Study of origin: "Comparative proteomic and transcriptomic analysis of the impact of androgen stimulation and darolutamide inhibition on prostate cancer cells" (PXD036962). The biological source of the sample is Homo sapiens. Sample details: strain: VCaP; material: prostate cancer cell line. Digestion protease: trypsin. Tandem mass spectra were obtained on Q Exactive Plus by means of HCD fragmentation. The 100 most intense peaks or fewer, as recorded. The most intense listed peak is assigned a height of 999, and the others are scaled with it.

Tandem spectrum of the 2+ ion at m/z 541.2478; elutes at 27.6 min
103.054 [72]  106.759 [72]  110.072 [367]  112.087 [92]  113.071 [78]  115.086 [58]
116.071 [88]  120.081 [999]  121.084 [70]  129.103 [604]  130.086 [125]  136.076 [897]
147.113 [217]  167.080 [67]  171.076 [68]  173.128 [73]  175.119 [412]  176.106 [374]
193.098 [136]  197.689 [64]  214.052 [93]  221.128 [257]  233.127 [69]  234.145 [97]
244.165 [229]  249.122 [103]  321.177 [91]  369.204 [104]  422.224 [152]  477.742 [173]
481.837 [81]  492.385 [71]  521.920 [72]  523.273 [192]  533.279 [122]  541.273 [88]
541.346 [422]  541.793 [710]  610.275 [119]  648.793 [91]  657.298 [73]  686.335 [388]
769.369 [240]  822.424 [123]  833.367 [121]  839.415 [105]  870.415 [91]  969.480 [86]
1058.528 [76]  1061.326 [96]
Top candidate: FTM[Oxidation]YTTSSK
Confidence: 99%
Formula: C47H72N10O17S; Precursor mass error: +1.2 ppm; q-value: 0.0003; Species: Homo sapiens; Measured neutral mass: 1080.481 Da; Stretches of unproven order: F1-T2
Peaks accounted for: 147.113 is y1; 234.145 is y2; 321.177 is y3; 422.224 is y4; 523.273 is y5; 686.335 is y6; 833.367 is y7; 249.122 is b2; 129.103 is y1-H2O; 130.086 is y1-NH3; 769.369 is y7-CH4SO; 870.415 is y8-CH4SO; 221.128 is a2; 120.081 is immonium F; 136.076 is immonium Y; 121.084 is immonium F iso1